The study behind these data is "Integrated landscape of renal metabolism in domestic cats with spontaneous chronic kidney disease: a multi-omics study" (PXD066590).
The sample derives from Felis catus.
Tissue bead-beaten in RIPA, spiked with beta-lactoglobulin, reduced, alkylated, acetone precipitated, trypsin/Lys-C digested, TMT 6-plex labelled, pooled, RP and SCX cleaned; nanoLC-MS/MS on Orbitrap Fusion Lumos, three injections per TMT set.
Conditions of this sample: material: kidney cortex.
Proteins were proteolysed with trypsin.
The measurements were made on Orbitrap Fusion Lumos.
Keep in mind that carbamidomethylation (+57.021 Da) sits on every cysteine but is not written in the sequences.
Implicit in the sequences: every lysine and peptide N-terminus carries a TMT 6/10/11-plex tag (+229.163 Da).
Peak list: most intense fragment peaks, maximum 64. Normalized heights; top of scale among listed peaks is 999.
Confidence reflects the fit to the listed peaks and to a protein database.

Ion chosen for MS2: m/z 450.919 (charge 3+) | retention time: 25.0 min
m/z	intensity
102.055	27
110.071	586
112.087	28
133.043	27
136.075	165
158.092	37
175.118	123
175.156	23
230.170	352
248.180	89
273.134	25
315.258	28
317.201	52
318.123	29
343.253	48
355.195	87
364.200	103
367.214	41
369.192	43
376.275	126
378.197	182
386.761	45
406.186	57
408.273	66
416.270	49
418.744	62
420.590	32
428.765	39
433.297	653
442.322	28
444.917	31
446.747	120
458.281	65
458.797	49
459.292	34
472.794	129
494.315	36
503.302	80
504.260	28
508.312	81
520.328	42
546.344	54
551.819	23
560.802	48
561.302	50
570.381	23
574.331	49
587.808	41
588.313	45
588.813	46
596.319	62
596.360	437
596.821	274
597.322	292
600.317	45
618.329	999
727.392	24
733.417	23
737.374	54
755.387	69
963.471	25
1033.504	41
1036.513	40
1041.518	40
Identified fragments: 110.071 -> imm. H, 136.075 -> imm. Y, 230.170 -> cleaved tag, 317.201 -> b1, 367.214 -> y4++, 369.192 -> b5-H2O++, 376.275 -> y1, 378.197 -> b5++, 416.270 -> b2, 433.297 -> y2, 444.917 -> precursor-H2O+++, 503.302 -> b3, 596.360 -> y3, 600.317 -> b4-H2O, 618.329 -> b4, 727.392 -> a5, 733.417 -> y4, 737.374 -> b5-H2O, 755.387 -> b5
Interpretation: SVSDHYGK [secure]
Elemental formula: C54[13C]8H97N13[15N]2O18
Calculated mass: 1349.7345 Da
Matched intensity: 59%
Backbone bonds with an ion: 7 of 7
Protein: EGF-like domain-containing protein (LRP2, A0ABI8A380)
Location: 4036-4043
Protein's organism: Felis catus
Observed mass: 1349.735 Da
Stretches of unproven order: none